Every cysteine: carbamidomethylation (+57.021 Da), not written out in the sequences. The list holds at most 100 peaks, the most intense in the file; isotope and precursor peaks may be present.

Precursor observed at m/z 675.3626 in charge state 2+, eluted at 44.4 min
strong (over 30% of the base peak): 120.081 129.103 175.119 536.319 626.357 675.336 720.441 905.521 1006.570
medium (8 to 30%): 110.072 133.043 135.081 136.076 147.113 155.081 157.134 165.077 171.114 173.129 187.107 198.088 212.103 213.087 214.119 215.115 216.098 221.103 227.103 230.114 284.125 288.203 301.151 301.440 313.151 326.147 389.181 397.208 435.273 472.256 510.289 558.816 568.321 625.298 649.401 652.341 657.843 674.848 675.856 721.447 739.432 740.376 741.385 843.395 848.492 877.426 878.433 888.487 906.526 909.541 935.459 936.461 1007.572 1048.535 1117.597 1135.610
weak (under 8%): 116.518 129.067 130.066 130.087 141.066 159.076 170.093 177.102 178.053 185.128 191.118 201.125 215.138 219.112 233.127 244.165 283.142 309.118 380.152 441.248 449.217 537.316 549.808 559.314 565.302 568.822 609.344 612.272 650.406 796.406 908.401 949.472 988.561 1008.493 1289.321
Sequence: GGTQTGQALTFIR 99%
Modified residues: none
Theoretical neutral mass: 1348.7099 Da
Error: +0.5 ppm
Cleavages seen: 10 of 12
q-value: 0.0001
Species: Danio rerio
Neutral mass: 1348.711 Da
Order not fixed by the main ion series: G1-T3
Peak identities: 120.081: F immonium, 175.119: y_1, 198.088: b_3-H2O, 216.098: b_3, 288.203: y_2, 326.147: b_4-H2O, 435.273: y_3, 536.319: y_4, 558.816: y_10-H2O++, 559.314: y_10-H2O++ isotope, 612.272: b_7-H2O, 649.401: y_5, 650.406: y_5 isotope, 720.441: y_6, 721.447: y_6 isotope, 848.492: y_7, 888.487: y_8-NH3, 905.521: y_8, 906.526: y_8 isotope, 988.561: y_9-H2O, 1006.570: y_9, 1007.572: y_9 isotope, 1117.597: y_10-NH3

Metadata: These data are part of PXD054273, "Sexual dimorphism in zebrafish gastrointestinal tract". The specimen is from Danio rerio. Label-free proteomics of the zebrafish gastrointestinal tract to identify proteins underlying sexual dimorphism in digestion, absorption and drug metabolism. Recorded for this sample: material: gastrointestinal tract. Digestion was done with trypsin. Instrument: Q Exactive HF; fragmentation: HCD.